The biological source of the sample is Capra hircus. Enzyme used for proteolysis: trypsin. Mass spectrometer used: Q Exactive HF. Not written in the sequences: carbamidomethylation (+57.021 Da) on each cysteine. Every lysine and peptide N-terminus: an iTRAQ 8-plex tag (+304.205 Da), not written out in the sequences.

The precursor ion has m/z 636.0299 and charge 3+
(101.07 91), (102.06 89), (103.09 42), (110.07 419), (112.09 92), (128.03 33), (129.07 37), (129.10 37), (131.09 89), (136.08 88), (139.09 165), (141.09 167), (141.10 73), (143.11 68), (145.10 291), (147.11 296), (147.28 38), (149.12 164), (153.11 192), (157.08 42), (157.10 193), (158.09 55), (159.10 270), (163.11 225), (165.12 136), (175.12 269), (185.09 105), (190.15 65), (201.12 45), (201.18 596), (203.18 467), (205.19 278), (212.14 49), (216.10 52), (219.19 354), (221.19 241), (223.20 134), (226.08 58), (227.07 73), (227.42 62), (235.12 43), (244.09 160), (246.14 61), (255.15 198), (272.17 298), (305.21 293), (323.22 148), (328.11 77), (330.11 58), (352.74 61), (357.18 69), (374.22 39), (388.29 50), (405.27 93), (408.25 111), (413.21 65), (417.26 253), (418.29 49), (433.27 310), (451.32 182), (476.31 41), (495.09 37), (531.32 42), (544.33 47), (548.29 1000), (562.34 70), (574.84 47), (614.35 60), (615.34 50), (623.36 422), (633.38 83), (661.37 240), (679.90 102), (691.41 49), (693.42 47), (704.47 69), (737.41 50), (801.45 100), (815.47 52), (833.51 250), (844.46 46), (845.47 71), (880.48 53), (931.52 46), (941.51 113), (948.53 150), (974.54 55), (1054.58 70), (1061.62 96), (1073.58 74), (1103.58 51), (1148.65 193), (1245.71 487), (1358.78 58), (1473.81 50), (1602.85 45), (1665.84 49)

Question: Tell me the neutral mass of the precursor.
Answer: (m/z − 1.00728) × 3 = 1905.068 Da.

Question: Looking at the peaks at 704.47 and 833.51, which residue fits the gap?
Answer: gap=129.04; residue=glutamate (E); residue mass=129.04

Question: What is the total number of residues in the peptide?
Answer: Its length is 11 residues.

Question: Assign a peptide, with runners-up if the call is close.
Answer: QDLPSLDEKPR [0.99]

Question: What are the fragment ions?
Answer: 175.12 is y1 +R, 272.17 is y2 +P, 704.47 is y3 +K, 352.74 is y3(2+), 833.51 is y4 +E, 417.26 is y4(2+), 948.53 is y5 +D, 1061.62 is y6 +L, 531.32 is y6(2+), 1148.65 is y7 +S, 574.84 is y7(2+), 1245.71 is y8 +P, 623.36 is y8(2+), 1358.78 is y9 +L, 679.90 is y9(2+), 1473.81 is y10 +D, 737.41 is y10(2+), 433.27 is b1 +Q, 548.29 is b2 +D, 661.37 is b3 +L, 845.47 is b5 +PS, 1073.58 is b7 +LD, 158.09 is y1-17, 255.15 is y2-17, 408.25 is y4-18(2+), 931.52 is y5-17, 614.35 is y8-18(2+), 941.51 is b6-17, 405.27 is a1, 633.38 is a3, 974.54 is PSLDEK internal, 101.07 is imm. Q, 102.06 is imm. E, 112.09 is imm. R-17